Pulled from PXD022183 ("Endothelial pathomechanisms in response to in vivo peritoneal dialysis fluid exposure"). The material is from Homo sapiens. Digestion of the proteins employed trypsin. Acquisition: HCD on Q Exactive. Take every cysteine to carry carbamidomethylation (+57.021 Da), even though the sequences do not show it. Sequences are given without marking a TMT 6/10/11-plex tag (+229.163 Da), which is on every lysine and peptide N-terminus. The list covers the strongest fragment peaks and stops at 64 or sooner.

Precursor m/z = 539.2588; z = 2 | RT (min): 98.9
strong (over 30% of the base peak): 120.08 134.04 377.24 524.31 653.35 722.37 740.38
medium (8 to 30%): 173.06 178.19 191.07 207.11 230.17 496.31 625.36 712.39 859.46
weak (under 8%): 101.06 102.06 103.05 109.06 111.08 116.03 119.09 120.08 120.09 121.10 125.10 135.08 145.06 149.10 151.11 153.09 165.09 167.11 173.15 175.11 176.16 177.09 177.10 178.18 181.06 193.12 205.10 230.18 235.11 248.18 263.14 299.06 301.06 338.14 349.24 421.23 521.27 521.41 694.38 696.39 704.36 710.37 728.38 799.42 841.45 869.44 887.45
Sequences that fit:
1. FFESFGD (very high)
Mods: only the fixed ones; Molecular formula: C49[13C]4H69N8[15N]O15; Theoretical neutral mass: 1076.5018 Da; Precursor error: +1.2 ppm; Cleavages seen: 6 of 6; Termini: one end was not made by the enzyme; Residues whose order the peaks leave open: none
Assigned peaks: [(134.04, "y1"), (191.07, "y2"), (338.14, "y3"), (377.24, "b1"), (524.31, "b2"), (653.35, "b3"), (740.38, "b4"), (887.45, "b5"), (116.03, "y1-H2O"), (173.06, "y2-H2O"), (722.37, "b4-H2O"), (869.44, "b5-H2O"), (349.24, "a1"), (496.31, "a2"), (625.36, "a3"), (712.39, "a4"), (859.46, "a5"), (177.10, "internal FG-CO"), (205.10, "internal FG"), (207.11, "internal SF-CO"), (235.11, "internal SF"), (102.06, "imm. E"), (120.08, "imm. F"), (230.17, "cleaved tag")]